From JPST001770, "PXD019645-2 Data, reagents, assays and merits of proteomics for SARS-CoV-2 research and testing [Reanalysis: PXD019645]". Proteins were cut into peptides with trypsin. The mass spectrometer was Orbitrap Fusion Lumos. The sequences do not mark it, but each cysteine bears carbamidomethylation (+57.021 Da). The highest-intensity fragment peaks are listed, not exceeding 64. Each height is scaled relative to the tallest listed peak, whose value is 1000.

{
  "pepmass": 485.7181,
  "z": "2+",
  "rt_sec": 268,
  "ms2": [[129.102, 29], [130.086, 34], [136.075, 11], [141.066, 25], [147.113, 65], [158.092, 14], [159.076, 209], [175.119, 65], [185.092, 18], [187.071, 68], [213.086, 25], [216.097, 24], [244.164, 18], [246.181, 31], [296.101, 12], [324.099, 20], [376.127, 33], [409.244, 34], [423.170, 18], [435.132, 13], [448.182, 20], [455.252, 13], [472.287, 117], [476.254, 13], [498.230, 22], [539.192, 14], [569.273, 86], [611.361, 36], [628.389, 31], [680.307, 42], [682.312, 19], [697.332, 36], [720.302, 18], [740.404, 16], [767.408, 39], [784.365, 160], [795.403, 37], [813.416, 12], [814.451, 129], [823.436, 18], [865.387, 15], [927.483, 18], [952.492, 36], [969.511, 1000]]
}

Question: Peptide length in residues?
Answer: It contains 8 residues.

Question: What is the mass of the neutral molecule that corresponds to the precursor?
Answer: Neutral mass: 969.422 Da; formula: (m/z − 1.00728) × 2.

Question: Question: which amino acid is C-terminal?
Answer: K, lysine.

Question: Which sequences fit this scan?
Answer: DASQCYVK
Confidence: confident

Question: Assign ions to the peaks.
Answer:
- 147.113: y1
- 246.181: y2
- 409.244: y3
- 569.273: y4
- 697.332: y5
- 784.365: y6
- 187.071: b2
- 129.102: y1-H2O
- 130.086: y1-NH3
- 680.307: y5-NH3
- 159.076: a2
- 376.127: int. SQC
- 423.170: int. CYV
- 539.192: int. SQCY
- 136.075: imm Y